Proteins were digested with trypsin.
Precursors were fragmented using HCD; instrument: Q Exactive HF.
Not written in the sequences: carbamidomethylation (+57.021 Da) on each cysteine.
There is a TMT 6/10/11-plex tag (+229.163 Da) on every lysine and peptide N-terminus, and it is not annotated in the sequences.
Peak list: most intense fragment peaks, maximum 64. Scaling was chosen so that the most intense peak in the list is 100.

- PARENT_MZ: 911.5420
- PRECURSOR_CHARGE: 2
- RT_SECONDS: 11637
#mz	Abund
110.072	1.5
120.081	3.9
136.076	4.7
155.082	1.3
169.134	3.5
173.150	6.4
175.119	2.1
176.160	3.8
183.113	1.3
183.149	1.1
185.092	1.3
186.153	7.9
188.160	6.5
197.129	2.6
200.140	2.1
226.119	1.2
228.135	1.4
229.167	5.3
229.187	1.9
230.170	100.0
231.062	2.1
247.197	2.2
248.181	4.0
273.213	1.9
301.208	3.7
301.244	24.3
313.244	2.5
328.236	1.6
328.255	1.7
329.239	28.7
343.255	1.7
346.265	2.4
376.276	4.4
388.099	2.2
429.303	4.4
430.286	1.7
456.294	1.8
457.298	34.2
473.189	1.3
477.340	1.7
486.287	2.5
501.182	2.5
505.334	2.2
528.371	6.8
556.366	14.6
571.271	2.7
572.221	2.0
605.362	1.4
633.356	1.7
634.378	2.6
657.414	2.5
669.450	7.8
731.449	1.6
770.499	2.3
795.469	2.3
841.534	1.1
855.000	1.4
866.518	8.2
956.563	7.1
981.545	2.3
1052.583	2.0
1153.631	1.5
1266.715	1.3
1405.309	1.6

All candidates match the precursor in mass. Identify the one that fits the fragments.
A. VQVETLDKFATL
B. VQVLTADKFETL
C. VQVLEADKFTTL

Candidate B.

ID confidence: 0.99
Marked peaks: 866.518 y5; 981.545 y6; 1052.583 y7; 1153.631 y8; 1266.715 y9; 329.239 b1; 457.298 b2; 556.366 b3; 669.450 b4; 770.499 b5; 841.534 b6; 956.563 b7; 657.414 b8^2+; 795.469 b10^2+; 301.244 a1; 429.303 a2; 528.371 a3; 200.140 QV-CO internal; 228.135 QV internal; 477.340 KF-CO internal; 505.334 KF internal; 634.378 KFE internal; 120.081 imm F; 230.170 whole tag